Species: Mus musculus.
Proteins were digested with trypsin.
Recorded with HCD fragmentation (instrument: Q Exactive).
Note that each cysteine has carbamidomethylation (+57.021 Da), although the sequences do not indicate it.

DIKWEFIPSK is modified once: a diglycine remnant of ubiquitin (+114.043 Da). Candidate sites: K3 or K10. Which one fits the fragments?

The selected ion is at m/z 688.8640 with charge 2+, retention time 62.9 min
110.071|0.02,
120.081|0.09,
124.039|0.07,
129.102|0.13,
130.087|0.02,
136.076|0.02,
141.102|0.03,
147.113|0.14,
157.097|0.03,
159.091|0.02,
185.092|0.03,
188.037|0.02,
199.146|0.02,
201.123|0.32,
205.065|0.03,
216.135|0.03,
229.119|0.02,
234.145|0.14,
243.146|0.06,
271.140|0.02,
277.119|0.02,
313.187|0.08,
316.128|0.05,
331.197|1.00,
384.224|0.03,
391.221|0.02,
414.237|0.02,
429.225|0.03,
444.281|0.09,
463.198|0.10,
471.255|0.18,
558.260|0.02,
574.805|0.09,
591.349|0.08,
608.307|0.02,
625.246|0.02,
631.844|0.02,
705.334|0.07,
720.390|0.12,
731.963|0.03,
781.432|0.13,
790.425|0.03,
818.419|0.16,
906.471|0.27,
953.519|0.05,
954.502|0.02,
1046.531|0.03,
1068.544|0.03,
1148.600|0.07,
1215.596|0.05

The modification must be on K3, not on K10, to fit y3 at 331.197, b3 at 471.255 and y7 at 906.471. The residue carrying it is K3: DIK[GG]WEFIPSK.

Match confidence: 0.99
Ions assigned: F immonium (120.081) | y1-H2O (129.102) | y1-NH3 (130.087) | y1 (147.113) | internal PS-CO (157.097) | W immonium (159.091) | internal PS (185.092) | a2 (201.123) | y2-H2O (216.135) | b2 (229.119) | y2 (234.145) | internal EF (277.119) | y3-H2O (313.187) | internal WE (316.128) | y3 (331.197) | internal K[GG]W (429.225) | y4 (444.281) | internal WEF (463.198) | b3 (471.255) | y8^2 (574.805) | y5 (591.349) | internal K[GG]WEF (705.334) | y6 (720.390) | y7 (906.471) | b7 (1046.531) | y8 (1148.600)